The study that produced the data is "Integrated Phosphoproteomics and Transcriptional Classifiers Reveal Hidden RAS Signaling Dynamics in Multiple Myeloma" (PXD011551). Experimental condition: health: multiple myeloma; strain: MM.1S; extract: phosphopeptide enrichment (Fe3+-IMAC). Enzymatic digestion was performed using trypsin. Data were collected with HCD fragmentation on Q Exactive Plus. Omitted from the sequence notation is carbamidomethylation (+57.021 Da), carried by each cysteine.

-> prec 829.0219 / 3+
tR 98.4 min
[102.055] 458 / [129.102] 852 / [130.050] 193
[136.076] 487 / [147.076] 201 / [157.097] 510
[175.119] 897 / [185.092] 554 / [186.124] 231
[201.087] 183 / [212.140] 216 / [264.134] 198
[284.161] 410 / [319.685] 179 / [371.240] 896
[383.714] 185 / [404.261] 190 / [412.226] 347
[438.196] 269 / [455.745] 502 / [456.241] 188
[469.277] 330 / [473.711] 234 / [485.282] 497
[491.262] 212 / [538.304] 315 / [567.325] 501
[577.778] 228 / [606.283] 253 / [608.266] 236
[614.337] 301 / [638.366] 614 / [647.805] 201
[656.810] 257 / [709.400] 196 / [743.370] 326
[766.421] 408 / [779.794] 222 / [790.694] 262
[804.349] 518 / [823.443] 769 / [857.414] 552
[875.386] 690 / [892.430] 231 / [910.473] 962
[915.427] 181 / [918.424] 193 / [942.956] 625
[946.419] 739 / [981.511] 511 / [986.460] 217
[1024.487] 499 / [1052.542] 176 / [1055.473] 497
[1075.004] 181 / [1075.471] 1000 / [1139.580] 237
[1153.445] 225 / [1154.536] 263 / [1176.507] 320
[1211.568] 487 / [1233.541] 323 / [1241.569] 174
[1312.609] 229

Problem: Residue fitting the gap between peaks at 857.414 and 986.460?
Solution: A residue mass of 129.043, that of glutamate (E), matches the observed gap of 129.046.

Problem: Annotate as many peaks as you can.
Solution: 102.06 immonium E; 129.10 internal-GV-CO; 157.10 internal-GV; 175.12 y1+; 186.12 y3++; 201.09 internal-EA; 371.24 y3+; 438.20 b8++; 473.71 b9++; 485.28 y4+; 577.78 y10-H3PO4++; 606.28 y11-H3PO4++; 608.27 b12-H2O++; 614.34 y5+; 656.81 y12-H3PO4++; 743.37 y6+; 804.35 b7+; 857.41 y7+; 875.39 b8+; 918.42 a9+; 946.42 b9+; 986.46 y8+; 1055.47 y9-H3PO4+; 1075.47 b10+; 1153.45 y9+; 1154.54 y10-H3PO4+; 1176.51 b11+; 1211.57 y11-H3PO4+; 1233.54 b12+; 1312.61 y12-H3PO4+

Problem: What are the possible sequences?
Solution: SREQSSEAAETGVS[Phospho]ENEENPVR - 99%

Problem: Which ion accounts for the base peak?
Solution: For m/z 1075.471, the assignment is b10+: the first 10 residues (SREQSSEAAE), charge 1+.

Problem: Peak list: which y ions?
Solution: y1, y3, y4, y5, y6, y7, y8 and y9.